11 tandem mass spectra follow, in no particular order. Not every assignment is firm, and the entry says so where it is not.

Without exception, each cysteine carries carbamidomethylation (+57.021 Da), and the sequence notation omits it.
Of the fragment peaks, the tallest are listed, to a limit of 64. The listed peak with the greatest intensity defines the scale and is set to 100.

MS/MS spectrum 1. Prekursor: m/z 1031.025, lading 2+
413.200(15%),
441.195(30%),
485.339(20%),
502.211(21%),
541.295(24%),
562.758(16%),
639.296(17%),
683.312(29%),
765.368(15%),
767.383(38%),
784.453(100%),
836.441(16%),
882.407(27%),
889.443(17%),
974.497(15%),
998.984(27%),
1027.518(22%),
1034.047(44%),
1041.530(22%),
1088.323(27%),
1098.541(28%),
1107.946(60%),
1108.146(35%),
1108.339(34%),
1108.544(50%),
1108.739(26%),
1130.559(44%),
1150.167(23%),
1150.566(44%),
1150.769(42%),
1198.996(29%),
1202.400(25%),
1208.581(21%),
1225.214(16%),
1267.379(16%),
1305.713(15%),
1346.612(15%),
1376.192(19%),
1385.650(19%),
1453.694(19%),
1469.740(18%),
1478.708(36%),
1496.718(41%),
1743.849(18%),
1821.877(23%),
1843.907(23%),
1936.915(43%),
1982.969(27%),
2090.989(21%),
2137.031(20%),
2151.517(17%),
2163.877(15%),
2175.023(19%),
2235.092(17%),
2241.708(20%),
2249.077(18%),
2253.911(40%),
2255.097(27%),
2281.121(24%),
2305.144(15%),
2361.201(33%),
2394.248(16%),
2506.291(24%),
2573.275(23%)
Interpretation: no confident match
Observed mass: 2060.035 Da

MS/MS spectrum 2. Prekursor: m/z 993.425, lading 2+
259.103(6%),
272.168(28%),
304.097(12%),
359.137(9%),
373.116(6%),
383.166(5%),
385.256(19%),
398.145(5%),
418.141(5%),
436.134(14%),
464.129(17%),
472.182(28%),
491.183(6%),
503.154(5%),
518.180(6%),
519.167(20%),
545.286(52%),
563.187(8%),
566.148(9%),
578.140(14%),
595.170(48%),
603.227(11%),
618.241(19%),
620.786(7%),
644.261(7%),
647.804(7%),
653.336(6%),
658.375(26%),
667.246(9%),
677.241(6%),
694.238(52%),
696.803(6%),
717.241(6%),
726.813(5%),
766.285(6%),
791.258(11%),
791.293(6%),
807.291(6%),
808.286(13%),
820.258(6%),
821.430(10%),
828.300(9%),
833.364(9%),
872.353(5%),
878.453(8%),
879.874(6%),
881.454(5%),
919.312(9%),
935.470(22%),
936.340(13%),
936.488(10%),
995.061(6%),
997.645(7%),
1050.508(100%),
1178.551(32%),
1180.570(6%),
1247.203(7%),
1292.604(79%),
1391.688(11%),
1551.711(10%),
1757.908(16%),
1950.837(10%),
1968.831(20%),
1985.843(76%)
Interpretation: GDMMCVNQNGGYLCIPR isolated at M+1 (confidence 0.90)
Modified residues: only the fixed ones; Chemical formula: C80H129N25O26S4; Matched intensity: 32%; Observed mass: 1984.835 Da (M+1 peak)
Fragment assignments:
y2: 272.168
y3: 385.256
y4: 545.286
y5: 658.375
y6: 821.430
y7: 878.453
y8: 935.470
b3: 304.097
b5: 595.170
b6: 694.238
b7: 808.286
b8: 936.340
b7-NH3: 791.258
b8-NH3: 919.312

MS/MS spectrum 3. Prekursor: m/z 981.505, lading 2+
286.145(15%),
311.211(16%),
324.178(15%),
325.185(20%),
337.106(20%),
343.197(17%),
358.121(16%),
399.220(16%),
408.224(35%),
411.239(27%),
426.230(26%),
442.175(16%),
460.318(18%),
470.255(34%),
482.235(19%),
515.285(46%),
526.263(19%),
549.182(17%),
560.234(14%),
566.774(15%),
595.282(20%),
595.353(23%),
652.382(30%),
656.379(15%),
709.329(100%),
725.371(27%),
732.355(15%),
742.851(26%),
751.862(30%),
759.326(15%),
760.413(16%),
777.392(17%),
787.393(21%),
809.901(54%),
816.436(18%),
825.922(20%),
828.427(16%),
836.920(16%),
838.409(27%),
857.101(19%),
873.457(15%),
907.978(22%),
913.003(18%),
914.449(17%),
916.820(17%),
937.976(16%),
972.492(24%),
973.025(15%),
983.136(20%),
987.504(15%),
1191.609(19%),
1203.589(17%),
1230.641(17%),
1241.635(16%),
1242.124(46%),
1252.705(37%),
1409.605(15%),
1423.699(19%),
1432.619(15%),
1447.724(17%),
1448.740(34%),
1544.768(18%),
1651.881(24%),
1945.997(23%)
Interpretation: no confident match
Observed mass: 1960.995 Da

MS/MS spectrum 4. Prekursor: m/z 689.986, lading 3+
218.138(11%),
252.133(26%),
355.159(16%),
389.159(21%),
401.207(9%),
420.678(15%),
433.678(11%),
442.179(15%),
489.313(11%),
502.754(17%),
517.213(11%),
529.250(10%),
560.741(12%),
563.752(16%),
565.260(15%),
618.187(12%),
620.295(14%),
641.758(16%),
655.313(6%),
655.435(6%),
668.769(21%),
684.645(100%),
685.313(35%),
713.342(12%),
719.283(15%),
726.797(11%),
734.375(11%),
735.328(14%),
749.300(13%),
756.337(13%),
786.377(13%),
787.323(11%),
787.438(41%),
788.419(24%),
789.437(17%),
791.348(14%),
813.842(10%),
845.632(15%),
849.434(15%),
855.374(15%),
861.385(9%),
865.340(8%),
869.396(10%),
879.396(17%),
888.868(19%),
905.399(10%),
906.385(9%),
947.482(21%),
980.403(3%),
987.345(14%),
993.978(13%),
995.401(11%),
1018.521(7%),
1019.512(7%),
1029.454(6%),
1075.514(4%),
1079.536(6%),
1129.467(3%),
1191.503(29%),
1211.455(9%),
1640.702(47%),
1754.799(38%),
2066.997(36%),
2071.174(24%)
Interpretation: none found
Observed mass: 2066.936 Da

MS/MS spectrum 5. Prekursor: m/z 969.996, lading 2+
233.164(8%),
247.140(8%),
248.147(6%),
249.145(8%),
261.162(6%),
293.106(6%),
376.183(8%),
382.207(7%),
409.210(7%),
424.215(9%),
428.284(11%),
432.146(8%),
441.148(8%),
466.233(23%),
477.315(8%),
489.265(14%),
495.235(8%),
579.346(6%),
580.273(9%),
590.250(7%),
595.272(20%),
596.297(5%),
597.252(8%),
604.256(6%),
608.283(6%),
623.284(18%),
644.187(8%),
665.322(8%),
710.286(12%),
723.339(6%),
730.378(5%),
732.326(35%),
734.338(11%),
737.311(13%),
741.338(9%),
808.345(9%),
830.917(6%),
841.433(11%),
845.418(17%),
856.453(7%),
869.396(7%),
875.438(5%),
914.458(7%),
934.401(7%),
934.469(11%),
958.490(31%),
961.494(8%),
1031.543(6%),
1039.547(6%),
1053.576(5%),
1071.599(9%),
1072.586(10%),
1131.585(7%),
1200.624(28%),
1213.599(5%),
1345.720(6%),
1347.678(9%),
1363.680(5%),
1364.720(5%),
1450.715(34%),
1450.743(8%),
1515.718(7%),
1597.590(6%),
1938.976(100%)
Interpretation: DIFLSTIVTEWDLVCK (confidence 0.30)
Observed mass: 1937.977 Da
Fragment assignments:
y11: 1363.680
y12: 1450.715
b3: 376.183
b4: 489.265
prec-NH3++: 961.494
prec: 1938.976

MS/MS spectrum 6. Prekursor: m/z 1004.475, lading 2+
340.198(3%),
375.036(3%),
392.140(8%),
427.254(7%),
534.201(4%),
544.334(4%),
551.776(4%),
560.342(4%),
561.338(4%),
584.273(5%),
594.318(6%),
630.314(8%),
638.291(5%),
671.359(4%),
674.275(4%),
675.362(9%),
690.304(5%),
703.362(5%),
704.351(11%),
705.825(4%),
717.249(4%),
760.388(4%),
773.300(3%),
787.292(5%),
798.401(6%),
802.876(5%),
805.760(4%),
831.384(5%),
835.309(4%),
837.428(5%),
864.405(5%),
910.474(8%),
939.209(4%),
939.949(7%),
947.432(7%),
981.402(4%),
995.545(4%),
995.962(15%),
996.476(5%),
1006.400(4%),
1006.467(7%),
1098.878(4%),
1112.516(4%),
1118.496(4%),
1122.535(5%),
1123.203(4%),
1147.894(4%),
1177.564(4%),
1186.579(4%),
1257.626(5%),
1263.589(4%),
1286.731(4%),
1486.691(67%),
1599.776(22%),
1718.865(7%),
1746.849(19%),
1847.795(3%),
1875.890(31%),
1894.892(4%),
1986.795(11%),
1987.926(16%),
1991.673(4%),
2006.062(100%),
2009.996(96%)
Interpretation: no reliable match
Observed mass: 2006.935 Da

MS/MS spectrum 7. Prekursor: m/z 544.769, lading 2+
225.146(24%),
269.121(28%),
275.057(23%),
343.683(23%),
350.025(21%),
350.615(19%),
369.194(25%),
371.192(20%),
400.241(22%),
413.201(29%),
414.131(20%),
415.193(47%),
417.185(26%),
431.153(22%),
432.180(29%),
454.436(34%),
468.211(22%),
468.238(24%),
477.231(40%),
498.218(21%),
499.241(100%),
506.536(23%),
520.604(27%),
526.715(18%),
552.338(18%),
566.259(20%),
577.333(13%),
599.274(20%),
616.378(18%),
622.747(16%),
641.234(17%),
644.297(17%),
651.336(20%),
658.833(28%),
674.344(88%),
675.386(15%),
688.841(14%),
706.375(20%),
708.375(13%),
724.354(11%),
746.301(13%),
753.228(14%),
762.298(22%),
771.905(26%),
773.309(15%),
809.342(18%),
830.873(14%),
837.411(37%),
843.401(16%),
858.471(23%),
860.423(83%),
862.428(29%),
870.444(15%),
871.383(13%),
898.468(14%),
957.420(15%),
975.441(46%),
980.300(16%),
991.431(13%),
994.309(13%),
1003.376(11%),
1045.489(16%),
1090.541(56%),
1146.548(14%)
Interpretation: LDWELEQR (confidence 0.35)
Observed mass: 1087.523 Da
Fragment assignments:
y5: 674.344
y6: 860.423
y7: 975.441
b3: 415.193
y6-NH3: 843.401

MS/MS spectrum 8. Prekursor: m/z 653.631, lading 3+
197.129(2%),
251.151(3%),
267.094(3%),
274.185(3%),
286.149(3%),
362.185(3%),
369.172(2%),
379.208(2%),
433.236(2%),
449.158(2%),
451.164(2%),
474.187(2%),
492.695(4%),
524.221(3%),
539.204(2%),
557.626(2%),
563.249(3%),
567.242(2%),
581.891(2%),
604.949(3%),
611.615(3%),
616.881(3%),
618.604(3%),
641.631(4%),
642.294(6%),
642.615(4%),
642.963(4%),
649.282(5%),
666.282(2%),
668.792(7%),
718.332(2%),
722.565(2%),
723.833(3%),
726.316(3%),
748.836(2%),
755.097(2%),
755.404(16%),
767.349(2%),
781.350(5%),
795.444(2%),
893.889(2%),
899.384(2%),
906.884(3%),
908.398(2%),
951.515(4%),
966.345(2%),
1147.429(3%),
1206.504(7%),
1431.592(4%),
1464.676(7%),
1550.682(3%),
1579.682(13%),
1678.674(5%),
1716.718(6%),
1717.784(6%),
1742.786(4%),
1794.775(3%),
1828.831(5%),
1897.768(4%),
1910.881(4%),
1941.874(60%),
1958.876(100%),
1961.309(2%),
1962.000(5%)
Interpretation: not identified
Observed mass: 1957.871 Da

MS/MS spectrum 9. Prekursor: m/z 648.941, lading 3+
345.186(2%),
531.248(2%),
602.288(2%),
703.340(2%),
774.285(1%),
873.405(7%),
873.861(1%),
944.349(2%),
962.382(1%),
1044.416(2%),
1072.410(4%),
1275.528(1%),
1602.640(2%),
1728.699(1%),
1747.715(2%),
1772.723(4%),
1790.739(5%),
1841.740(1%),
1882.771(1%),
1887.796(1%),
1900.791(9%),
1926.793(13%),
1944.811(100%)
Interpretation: unassigned
Observed mass: 1943.801 Da

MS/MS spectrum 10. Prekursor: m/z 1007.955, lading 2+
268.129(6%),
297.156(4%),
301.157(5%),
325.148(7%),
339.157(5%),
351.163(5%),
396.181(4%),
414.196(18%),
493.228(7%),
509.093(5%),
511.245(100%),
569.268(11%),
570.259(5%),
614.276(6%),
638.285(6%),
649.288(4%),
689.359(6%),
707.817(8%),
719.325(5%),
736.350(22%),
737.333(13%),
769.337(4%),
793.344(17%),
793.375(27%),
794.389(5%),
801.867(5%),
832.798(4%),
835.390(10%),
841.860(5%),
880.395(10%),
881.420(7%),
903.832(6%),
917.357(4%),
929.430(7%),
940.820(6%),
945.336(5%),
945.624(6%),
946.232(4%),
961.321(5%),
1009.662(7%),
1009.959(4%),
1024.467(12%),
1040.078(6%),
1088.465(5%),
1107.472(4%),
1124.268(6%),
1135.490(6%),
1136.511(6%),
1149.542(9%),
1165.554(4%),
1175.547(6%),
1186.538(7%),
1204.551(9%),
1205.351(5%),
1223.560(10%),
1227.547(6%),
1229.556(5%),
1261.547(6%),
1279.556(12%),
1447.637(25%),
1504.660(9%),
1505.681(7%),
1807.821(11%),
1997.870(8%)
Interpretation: no reliable match
Observed mass: 2013.895 Da

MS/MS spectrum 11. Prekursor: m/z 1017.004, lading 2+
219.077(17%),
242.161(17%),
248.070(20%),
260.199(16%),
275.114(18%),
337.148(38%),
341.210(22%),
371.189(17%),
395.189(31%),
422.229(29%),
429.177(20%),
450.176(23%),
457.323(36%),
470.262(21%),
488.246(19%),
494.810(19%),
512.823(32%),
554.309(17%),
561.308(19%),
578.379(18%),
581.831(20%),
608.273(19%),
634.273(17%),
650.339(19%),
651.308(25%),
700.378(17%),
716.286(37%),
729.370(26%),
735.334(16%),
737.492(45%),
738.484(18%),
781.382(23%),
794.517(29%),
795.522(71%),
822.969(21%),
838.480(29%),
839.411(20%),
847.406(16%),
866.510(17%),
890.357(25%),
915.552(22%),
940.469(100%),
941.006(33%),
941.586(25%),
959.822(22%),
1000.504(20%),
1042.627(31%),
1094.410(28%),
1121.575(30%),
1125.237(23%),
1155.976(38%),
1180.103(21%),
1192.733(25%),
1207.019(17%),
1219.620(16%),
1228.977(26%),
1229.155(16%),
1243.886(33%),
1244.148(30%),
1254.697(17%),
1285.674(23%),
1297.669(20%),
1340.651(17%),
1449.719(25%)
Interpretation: AFADALGYGNLPLTFFCR (confidence 0.60); else M(ox)SINTSEGQQLKPGHYVK (confidence 0.05)
Observed mass: 2031.993 Da
Fragment assignments (top candidate):
y7: 940.469
b13-H2O: 1285.674

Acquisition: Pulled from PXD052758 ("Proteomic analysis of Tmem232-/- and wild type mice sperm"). Species of origin: Mus musculus. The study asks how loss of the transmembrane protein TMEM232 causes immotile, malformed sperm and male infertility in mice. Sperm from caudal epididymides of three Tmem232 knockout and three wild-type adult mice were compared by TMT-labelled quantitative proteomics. Proteins were proteolysed with trypsin. Spectrometer: timsTOF Pro. Charge deconvolution was applied to those fragments whose charge was readable.